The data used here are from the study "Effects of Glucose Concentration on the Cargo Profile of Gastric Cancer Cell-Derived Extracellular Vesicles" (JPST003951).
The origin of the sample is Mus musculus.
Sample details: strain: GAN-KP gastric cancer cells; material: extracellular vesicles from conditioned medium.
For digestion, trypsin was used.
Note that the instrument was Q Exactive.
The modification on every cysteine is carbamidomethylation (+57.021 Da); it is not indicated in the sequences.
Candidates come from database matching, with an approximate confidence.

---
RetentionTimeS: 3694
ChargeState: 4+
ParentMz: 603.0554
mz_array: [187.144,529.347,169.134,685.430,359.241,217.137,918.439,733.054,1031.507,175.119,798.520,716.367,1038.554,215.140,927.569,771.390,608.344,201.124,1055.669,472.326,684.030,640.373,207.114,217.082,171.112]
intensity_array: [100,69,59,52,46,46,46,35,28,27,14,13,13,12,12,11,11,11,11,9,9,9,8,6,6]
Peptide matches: {"LMESHGFEEYMKELGVGLALR": 0.90}
PTMs: none
Molecular formula: C107H169N27O32S2
Mass error: +2.3 ppm
Share of listed intensity explained: 45%
Species: Mus musculus
Residues the ladder does not order: L1-M11, G15-V16, A19-L20
Peaks accounted for: int. LG 171.112, y1 175.119, int. ES 217.082, a2 217.137, y3 359.241, y4 472.326, y5 529.347, y7 685.430, y8 798.520, y9 927.569, y10 1055.669